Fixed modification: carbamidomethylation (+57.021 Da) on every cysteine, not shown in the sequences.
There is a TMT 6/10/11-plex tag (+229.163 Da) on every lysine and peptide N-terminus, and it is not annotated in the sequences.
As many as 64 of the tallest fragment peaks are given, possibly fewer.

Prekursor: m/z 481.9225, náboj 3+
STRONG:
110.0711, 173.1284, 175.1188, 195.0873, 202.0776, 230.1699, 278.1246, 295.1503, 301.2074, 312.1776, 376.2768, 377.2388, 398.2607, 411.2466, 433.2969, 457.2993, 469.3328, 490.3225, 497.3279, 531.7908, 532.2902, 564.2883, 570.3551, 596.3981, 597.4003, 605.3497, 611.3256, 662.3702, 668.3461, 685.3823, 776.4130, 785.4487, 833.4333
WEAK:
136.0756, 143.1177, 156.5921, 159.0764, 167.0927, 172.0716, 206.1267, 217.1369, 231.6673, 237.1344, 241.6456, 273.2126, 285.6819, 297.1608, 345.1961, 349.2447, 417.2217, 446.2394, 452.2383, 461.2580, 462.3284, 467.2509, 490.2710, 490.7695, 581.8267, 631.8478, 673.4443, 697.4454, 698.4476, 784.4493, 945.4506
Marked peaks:
175.1188,y(1) +R
312.1776,y(2) +H
156.5921,y(2)(2+)
411.2466,y(3) +V
206.1267,y(3)(2+)
241.6456,y(4)(2+) +A
611.3256,y(5) +E
668.3461,y(6) +G
377.2388,b(1) +F
490.3225,b(2) +I
605.3497,b(3) +D
662.3702,b(4) +G
776.4130,b(5) +N
833.4333,b(6) +G
295.1503,y(2)-NH3
297.1608,y(5)-H2O(2+)
945.4506,b(7)-NH3
349.2447,a(1)
462.3284,a(2)
110.0711,imm(H)
230.1699,whole tag
Proposed sequence: FIDGNGEAVHR - high
Modifications: only the fixed ones; Formula: C60[13C]4H99N18[15N]O19; Monoisotopic mass: 1442.7469 Da; Bonds covered: 10 of 10; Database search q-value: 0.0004; Specificity: one end was not made by the enzyme

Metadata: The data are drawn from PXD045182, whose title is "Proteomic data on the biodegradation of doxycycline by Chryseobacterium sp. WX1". Sample: Chryseobacterium sp. P567. Experimental condition: strain: WX1; material: cells; time: 24 h; medium: doxycycline degradation medium. Proteolysis was carried out with trypsin. MS2 spectra: HCD, acquired on Orbitrap Exploris 480.